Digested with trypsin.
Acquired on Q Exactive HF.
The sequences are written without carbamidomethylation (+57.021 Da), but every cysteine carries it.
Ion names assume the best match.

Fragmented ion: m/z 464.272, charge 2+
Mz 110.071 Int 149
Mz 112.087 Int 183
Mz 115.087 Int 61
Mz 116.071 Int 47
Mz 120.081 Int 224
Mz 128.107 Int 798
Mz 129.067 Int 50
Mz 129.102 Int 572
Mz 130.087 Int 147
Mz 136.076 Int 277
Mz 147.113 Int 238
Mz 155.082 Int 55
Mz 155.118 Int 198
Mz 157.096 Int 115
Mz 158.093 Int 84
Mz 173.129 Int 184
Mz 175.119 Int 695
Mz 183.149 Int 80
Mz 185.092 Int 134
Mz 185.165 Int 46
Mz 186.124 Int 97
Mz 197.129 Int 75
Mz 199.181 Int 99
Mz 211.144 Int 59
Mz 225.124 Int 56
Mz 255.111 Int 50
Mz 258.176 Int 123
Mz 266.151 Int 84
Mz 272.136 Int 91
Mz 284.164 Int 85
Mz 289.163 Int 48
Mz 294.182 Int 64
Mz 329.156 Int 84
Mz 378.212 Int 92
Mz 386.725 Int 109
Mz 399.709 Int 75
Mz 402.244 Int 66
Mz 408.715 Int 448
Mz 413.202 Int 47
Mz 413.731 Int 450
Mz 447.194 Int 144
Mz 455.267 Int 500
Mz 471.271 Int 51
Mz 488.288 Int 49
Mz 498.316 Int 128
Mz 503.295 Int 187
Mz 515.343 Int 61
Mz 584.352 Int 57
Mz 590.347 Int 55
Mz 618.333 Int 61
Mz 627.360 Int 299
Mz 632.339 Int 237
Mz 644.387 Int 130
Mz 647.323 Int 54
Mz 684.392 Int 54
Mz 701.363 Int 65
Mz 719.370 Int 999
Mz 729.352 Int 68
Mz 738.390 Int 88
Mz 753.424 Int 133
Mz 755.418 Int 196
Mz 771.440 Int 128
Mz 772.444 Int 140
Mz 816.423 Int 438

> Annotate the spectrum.
a1 (128.107) | y1 (175.119) | prec-H2O^2 (455.267) | y5-NH3 (627.360) | y6-NH3 (755.418) | R-NH3 immonium (112.087) | y6 (772.444) | b6 (753.424) | y5 (644.387) | y4-NH3 (498.316) | y4^2 (258.176) | y6^2 (386.725) | y6-NH3^2 (378.212) | b2 (284.164) | y1-NH3 (158.093) | b2-H2O (266.151) | y4 (515.343) | b3 (413.202)

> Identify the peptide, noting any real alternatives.
(ac)-LQEALRR
Confidence: highly likely

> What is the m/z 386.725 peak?
m/z 386.725 represents y6^2, namely the last 6 residues (QEALRR), charge 2+.

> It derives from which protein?
Kinesin-like protein KIF21B (KIF21B, O75037), residues 953 to 959 (other genes whose proteins hold it: 2).

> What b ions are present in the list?
b2, b3 and b6.

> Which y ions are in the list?
y1, y4, y5 and y6.